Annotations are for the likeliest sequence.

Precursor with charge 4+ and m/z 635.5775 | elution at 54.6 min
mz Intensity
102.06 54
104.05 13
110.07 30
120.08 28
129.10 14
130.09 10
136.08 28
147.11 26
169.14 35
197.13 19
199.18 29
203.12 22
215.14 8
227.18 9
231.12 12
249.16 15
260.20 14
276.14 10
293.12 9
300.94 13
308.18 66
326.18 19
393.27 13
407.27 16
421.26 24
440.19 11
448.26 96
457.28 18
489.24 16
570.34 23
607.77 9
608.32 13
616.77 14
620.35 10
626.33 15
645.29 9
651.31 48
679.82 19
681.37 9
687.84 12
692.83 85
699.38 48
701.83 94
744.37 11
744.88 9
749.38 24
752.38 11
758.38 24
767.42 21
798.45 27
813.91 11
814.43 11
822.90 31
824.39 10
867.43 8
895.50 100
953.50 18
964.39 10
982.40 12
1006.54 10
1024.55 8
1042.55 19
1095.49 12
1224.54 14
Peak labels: 895.50 -> y7, 448.26 -> y7²⁺, 701.83 -> b12²⁺, 692.83 -> b12-H2O²⁺, 308.18 -> b3, 102.06 -> Imm-E, 699.38 -> y5, 651.31 -> b11²⁺, 169.14 -> internal PV-CO, 822.90 -> b14²⁺, 110.07 -> Imm-H, 120.08 -> Imm-F, 136.08 -> Imm-Y, 798.45 -> y6, 147.11 -> y1, 421.26 -> b4, 758.38 -> b13²⁺, 749.38 -> b13-H2O²⁺, 570.34 -> y4, 326.18 -> internal EPV, 197.13 -> internal PV, 489.24 -> internal PVEY, 407.27 -> y3, 129.10 -> y1-H2O, 260.20 -> y2, 393.27 -> a4, 104.05 -> Imm-M, 440.19 -> internal EYF, 130.09 -> y1-NH3, 1006.54 -> y8-H2O, 293.12 -> internal EY, 681.37 -> y5-H2O, 1024.55 -> y8, 215.14 -> internal TL
Hits:
  IGHIGMYRDEETLEPVEYFIK, 0.99
Error: +13.5 ppm; Bonds covered: 12 of 20; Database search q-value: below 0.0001

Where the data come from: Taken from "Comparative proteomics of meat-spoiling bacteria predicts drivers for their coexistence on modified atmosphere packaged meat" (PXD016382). Experimental condition: material: bacterial cells; medium: meat simulation medium; time: exponential growth phase. Protease for the digest: trypsin. Peptides were fragmented with HCD and the spectra were recorded on Q Exactive HF-X.